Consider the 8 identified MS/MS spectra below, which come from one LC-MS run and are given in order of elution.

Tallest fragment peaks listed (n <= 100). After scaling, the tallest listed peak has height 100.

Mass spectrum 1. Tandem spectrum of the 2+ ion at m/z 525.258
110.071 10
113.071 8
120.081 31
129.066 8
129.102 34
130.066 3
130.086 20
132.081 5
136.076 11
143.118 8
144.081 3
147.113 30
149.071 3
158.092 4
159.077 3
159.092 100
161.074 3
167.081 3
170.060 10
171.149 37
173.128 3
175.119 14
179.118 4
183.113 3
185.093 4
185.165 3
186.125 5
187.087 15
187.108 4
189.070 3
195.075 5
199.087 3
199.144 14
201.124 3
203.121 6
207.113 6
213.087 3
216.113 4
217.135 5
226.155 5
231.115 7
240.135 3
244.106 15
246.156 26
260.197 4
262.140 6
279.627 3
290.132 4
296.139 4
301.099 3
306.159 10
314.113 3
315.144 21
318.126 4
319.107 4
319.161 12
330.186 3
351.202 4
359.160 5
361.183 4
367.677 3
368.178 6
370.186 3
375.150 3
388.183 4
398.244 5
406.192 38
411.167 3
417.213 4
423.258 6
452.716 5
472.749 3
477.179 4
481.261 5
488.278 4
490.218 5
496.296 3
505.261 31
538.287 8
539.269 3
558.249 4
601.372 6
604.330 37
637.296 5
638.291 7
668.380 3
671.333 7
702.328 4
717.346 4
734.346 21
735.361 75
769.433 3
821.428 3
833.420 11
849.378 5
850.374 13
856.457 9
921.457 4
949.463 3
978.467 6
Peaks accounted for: y1 +K at 147.113 | y2 +D at 262.140 | y3 +G at 319.161 | y4 +S at 406.192 | y5 +V at 505.261 | y6 +V at 604.330 | y8 +WM at 921.457 | y9 +G at 978.467 | b2 +AG at 129.066 | b3 +W at 315.144 | y1-H2O at 129.102 | y1-NH3 at 130.086 | y4-H2O at 388.183 | y8-NH3^2 at 452.716 | internal VS at 187.108 | internal MV-CO at 203.121 | internal GW-CO at 216.113 | internal MV at 231.115 | internal GW at 244.106 | internal WM-CO at 290.132 | internal WM at 318.126 | internal MVV at 330.186 | internal GWM at 375.150 | internal MVVS at 417.213 | imm. W at 159.092
Peptide: AGWMVVSGDK, probability 99%
Modifications: none
Monoisotopic mass: 1048.5012 Da
Bonds covered: 9 of 9
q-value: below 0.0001
Source protein: alanine transaminase (aatA, Q1LLY0)
Likely interfering peptide: VVDPFEDAR, charge 2, m/z 524.26; its peaks: y1 at 175.119 | b2 at 199.144 | y2 at 246.156 | y3 at 361.183 | y5 at 637.296 | y6 at 734.346 | y7 at 849.378

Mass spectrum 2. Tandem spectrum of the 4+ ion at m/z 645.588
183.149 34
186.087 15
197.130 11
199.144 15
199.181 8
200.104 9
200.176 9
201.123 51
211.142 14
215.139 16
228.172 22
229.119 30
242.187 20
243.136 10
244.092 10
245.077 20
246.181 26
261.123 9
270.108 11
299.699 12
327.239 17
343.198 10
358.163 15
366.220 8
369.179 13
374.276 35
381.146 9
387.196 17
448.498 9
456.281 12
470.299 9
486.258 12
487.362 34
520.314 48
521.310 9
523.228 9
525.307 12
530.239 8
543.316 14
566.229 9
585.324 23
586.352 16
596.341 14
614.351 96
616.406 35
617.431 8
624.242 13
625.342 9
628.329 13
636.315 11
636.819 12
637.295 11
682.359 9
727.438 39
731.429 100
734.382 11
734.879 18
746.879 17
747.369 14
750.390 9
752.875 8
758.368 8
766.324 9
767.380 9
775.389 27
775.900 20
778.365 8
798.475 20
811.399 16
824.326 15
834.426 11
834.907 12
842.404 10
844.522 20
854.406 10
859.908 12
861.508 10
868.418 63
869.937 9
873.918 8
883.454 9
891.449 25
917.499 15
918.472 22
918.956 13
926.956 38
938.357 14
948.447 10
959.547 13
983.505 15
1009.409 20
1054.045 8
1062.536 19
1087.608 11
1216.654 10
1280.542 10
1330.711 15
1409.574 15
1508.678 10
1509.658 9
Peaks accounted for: y2 +VK at 246.181 | y3 +K at 374.276 | y4 +L at 487.362 | y5 +E at 616.406 | y6 +D at 731.429 | y6^2 at 366.220 | y7 +I at 844.522 | y8 +D at 959.547 | y10 +GA at 1087.608 | y11 +E at 1216.654 | y12 +N at 1330.711 | y13^2 +H at 734.382 | y15^2 +AE at 834.426 | y16^2 +N at 891.449 | y17^2 +A at 926.956 | y18^2 +I at 983.505 | y20^2 +SA at 1062.536 | b2 +KV at 228.172 | b3 +V at 327.239 | b4 +E at 456.281 | b5 +S at 543.316 | b6 +A at 614.351 | b7 +I at 727.438 | b8 +A at 798.475 | b12^2 at 625.342 | b13^2 +N at 682.359 | b14^2 +E at 746.879 | b15^2 +G at 775.389 | b17^2 +AD at 868.418 | y5-H2O^2 at 299.699 | b2-NH3 at 211.142 | b5-H2O at 525.307 | b6-H2O at 596.341 | b17-NH3^2 at 859.908 | a2 at 200.176 | internal AN at 186.087 | internal VV at 199.144 | internal VE-CO at 201.123 | internal EL-CO at 215.139 | internal VE at 229.119 | internal LK at 242.187 | internal EL at 243.136 | internal NE at 244.092 | internal DE at 245.077 | internal SAIA at 343.198 | internal IDE at 358.163 | internal ELKV at 470.299 | internal DELK at 486.258 | y13^2 13C at 734.879
Peptide: KVVESAIANAEHNEGADIDELKVK, probability 99%
Modifications: none
Monoisotopic mass: 2578.3239 Da
Bonds covered: 20 of 23
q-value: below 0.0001
Source protein: Large ribosomal subunit protein uL22 (rplV, Q1LI42)

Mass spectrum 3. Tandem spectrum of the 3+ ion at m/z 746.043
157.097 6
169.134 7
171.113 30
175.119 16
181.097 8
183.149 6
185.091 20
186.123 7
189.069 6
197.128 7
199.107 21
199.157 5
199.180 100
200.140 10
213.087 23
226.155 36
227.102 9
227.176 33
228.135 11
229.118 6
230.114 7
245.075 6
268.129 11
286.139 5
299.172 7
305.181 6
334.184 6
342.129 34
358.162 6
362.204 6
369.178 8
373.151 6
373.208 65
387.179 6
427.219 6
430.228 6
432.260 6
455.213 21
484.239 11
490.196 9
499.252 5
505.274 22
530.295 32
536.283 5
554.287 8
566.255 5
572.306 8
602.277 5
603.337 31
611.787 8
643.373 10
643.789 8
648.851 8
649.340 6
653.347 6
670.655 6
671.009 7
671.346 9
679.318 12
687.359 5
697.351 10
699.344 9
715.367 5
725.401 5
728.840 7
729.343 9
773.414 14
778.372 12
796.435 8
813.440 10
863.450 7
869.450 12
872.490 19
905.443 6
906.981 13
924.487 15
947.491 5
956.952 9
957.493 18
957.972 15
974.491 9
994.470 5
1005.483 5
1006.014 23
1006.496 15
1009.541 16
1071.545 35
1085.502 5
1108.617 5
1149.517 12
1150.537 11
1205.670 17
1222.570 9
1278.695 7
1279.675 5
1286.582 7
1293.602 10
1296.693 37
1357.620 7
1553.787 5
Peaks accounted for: y3 +SAK at 305.181 | y4 +G at 362.204 | y6 +PA at 530.295 | y7 +L at 643.373 | y9 +M[+15.9949]D at 905.443 | y11 +DE at 1149.517 | y12 +H at 1286.582 | y12^2 at 643.789 | y13 +A at 1357.620 | y13^2 at 679.318 | y14^2 +V at 728.840 | y15^2 +V at 778.372 | y18^2 +DEI at 956.952 | y19^2 +P at 1005.483 | y19^3 at 670.655 | b2 +IL at 227.176 | y2-H2O at 200.140 | y11-H2O^2 at 566.255 | y12-CH4SO at 1222.570 | y12-CH4SO^2 at 611.787 | a2 at 199.180 | internal PDE at 342.129 | internal DEI at 358.162 | internal LPDE at 455.213 | internal PDEIV at 554.287 | y14^2 13C at 729.343
Peptide: ILPDEIVVAHDEM[+15.9949]DLPAGSAK, probability 99%
Modifications: oxidation on M13
Monoisotopic mass: 2235.1093 Da
Bonds covered: 12 of 20
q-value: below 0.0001
Source protein: Peptidyl-tRNA hydrolase (pth, Q1LRQ3)

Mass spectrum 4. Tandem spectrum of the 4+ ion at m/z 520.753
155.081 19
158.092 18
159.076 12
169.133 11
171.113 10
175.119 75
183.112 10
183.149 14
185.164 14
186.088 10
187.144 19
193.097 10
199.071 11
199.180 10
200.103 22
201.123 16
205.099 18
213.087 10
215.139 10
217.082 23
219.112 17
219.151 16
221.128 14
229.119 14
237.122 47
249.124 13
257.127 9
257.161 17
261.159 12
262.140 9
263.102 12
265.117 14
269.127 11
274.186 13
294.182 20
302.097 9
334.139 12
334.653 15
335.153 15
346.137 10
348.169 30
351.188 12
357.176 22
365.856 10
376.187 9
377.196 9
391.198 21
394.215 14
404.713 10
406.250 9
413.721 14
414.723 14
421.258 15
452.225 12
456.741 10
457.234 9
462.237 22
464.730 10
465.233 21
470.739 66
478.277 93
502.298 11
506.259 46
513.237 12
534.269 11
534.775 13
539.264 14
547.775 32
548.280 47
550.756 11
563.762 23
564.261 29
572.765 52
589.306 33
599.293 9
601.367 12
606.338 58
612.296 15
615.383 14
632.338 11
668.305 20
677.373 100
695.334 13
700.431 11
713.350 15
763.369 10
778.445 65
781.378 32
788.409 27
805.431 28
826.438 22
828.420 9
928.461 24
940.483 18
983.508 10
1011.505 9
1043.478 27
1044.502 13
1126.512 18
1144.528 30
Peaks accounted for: y1 +R at 175.119 | y2 +V at 274.186 | y3 +F at 421.258 | y4 +G at 478.277 | y5 +Q at 606.338 | y6 +A at 677.373 | y7 +Q at 805.431 | b4 at 452.225 | b6 +TD at 668.305 | b6^2 at 334.653 | b7 +L at 781.378 | b7^2 at 391.198 | b8 +F at 928.461 | b8^2 at 464.730 | b9 +D at 1043.478 | b10 +T at 1144.528 | b10^2 at 572.765 | y1-NH3 at 158.092 | y2-NH3 at 257.161 | y5-NH3 at 589.306 | y7-NH3 at 788.409 | b7-H2O at 763.369 | b9-H2O^2 at 513.237 | b10-H2O at 1126.512 | b10-H2O^2 at 563.762 | internal QG at 186.088 | internal TD-H2O at 199.071 | internal QA at 200.103 | internal DL-CO at 201.123 | internal GF at 205.099 | internal TD at 217.082 | internal DL at 229.119 | internal LF at 261.159 | internal FD at 263.102 | internal DLF at 376.187 | b10-H2O^2 13C at 564.261
Peptide: KGEHTDLFDTMQAQGFVR, probability 99%
Modifications: none
Monoisotopic mass: 2078.9844 Da
Bonds covered: 13 of 17
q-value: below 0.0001
Source protein: UvrABC system protein A (uvrA1, Q1LRM7)

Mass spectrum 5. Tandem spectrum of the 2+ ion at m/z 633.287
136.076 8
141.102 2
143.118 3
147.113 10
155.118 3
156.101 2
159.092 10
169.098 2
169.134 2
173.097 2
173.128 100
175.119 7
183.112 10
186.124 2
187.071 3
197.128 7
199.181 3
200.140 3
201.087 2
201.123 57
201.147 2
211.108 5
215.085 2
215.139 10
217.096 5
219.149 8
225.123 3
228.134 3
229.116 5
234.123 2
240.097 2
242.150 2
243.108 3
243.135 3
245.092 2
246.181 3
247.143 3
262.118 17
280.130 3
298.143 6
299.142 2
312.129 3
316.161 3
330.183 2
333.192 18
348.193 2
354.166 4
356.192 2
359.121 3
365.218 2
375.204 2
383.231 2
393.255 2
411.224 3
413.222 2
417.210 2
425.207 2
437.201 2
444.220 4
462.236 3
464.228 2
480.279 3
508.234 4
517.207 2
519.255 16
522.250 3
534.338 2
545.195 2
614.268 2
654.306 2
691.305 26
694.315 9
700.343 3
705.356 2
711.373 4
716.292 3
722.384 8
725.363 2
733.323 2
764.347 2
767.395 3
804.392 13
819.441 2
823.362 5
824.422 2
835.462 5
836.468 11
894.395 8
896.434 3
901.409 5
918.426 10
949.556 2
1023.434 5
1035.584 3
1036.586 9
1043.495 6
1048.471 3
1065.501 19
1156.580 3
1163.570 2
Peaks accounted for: y1 +R at 175.119 | y3 +MM at 437.201 | y4 +A at 508.234 | y5 +W at 694.315 | y6 +E at 823.362 | y7 +A at 894.395 | y8 +E at 1023.434 | b2 +EL at 243.135 | b2-H2O at 225.123 | b3-H2O at 354.166 | b4-H2O at 425.207 | a2 at 215.139 | imm. W at 159.092
Peptide: ELEAEWAMMR, probability 90%
Modifications: none
Monoisotopic mass: 1264.5580 Da
Bonds covered: 7 of 9
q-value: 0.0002
Source protein: Tyrosine-based site-specific recombinase (int, Q1LK88)
Likely interfering peptide: TVFNIGDGEWK, charge 2, m/z 633.31; its peaks: y1 at 147.113 | b2 at 201.123 | y2 at 333.192 | b3 at 348.193 | b4 at 462.236 | y4 at 519.255 | y6 at 691.305 | b8 at 804.392 | y8 at 918.426 | y9 at 1065.501

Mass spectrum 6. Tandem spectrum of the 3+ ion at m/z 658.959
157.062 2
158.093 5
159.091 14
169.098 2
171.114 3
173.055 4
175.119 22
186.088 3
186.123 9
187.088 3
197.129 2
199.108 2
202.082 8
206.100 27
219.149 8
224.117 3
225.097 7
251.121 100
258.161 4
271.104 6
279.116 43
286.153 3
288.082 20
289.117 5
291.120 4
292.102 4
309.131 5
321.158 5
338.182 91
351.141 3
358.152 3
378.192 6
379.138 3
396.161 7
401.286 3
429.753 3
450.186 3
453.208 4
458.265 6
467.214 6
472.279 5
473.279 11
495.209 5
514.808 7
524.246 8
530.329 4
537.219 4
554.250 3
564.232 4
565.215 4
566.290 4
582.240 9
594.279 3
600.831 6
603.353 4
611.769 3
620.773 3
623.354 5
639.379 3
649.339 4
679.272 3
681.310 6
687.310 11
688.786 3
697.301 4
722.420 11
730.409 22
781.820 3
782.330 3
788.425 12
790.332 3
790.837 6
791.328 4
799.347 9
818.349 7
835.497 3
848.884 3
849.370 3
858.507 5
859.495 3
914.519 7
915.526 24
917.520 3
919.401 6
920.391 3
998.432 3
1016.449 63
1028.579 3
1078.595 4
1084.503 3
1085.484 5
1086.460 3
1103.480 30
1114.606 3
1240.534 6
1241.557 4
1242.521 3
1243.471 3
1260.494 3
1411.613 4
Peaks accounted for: y1 +R at 175.119 | y2 +Y at 338.182 | y3 +D at 453.208 | y4 +A at 524.246 | y5 +Y at 687.310 | y6 +M at 818.349 | y7 +T at 919.401 | y8 +P at 1016.449 | y9 +S at 1103.480 | y10 +H at 1240.534 | y10^2 at 620.773 | y12 +GN at 1411.613 | y13^2 +W at 799.347 | y14^2 +V at 848.884 | b2 +MF at 279.116 | y1-NH3 at 158.093 | y2-NH3 at 321.158 | y8-H2O at 998.432 | y9-NH3 at 1086.460 | y10-H2O^2 at 611.769 | y12-H2O^2 at 697.301 | y13-NH3^2 at 790.837 | a2 at 251.121 | internal PT-CO at 171.114 | internal PT at 199.108 | internal HS at 225.097 | internal VW-CO at 258.161 | internal VW at 286.153 | internal GNH at 309.131 | internal WGN at 358.152 | internal TMY at 396.161 | internal WGNH at 495.209 | internal PTMYAD at 679.272 | imm. W at 159.091
Peptide: MFVWGNHSPTMYADYR, probability 99%
Modifications: none
Monoisotopic mass: 1973.8553 Da
Bonds covered: 13 of 15
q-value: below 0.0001
Source protein: Malate dehydrogenase (mdh, Q1LKG0)

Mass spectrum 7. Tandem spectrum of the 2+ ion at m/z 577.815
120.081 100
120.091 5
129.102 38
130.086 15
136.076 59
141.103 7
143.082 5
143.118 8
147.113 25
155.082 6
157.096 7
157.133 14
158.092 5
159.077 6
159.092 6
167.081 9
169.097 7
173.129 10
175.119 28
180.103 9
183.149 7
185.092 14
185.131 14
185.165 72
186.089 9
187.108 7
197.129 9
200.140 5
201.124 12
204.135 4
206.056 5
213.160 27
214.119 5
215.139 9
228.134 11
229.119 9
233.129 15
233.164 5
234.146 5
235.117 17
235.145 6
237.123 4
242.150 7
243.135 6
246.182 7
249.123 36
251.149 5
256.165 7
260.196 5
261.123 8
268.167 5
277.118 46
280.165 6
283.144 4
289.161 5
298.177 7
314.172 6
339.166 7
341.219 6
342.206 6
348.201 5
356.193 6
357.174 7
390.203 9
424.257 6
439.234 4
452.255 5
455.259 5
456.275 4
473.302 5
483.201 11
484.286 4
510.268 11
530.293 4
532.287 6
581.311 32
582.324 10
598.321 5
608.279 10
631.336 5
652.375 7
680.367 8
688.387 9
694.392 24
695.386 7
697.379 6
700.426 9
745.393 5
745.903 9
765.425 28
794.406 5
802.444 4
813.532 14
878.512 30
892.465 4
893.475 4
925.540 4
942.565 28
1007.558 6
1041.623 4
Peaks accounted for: y1 +R at 175.119 | y3 +TY at 439.234 | y4 +A at 510.268 | y5 +A at 581.311 | y6 +L at 694.392 | y7 +A at 765.425 | y8 +L at 878.512 | y9 +E at 1007.558 | b2 +FE at 277.118 | b3 +L at 390.203 | y1-NH3 at 158.092 | a2 at 249.123 | internal ALA at 256.165 | internal ELA at 314.172 | imm. F at 120.081 | imm. Y at 136.076
Peptide: FELALAATYR, probability 99%
Modifications: none
Monoisotopic mass: 1153.6132 Da
Bonds covered: 8 of 9
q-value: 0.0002
Source protein: DNA-directed RNA polymerase subunit omega (rpoZ, Q1LQ33)

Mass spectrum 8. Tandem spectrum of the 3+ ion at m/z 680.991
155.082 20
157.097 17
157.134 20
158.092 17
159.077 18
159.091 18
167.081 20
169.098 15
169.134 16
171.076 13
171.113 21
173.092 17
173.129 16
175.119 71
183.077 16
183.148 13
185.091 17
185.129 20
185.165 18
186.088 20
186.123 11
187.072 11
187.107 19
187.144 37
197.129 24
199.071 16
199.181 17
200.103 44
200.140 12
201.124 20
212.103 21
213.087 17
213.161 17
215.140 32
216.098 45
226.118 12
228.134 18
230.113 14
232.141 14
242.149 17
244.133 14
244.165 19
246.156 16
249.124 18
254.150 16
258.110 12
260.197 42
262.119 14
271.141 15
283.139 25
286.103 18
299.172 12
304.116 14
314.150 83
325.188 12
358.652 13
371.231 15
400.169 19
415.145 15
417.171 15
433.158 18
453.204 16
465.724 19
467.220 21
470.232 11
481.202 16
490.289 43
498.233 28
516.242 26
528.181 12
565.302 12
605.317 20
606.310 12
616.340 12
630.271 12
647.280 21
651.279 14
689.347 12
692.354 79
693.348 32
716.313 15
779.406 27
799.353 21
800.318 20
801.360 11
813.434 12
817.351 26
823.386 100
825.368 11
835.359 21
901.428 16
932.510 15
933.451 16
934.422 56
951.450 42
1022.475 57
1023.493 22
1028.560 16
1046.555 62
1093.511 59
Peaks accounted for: y2 +IK at 260.197 | y4 +TE at 490.289 | y5 +D at 605.317 | y6 +S at 692.354 | y7 +M at 823.386 | y8 +Q at 951.450 | y9 +A at 1022.475 | y10 +A at 1093.511 | b2 +TN at 216.098 | b4 +NS at 417.171 | b5 +V at 516.242 | b6 +M at 647.280 | b8 +ST at 835.359 | y3-H2O at 371.231 | y8-H2O at 933.451 | y8-NH3 at 934.422 | y8-H2O^2 at 467.220 | b2-NH3 at 199.071 | b5-H2O at 498.233 | b7-H2O at 716.313 | b8-H2O at 817.351 | internal AAQ at 271.141 | internal SDT-H2O at 286.103 | internal SDT at 304.116 | internal SDTE at 433.158
Peptide: TNNSVMSTIAAQMSDTEIK, probability 99%
Modifications: none
Monoisotopic mass: 2039.9504 Da
Bonds covered: 13 of 18
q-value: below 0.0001
Source protein: Cytochrome c4 (Rmet_3284, Q1LI70)

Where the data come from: The sample material stems from Cupriavidus metallidurans CH34. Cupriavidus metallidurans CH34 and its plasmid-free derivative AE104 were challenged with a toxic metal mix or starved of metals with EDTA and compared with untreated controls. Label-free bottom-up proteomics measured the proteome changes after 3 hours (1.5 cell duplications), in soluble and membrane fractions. Sample details: medium: Tris-buffered mineral salt medium with sodium gluconate. Cleavage enzyme: trypsin. Peptides were fragmented with HCD and the spectra were recorded on Orbitrap Exploris 480.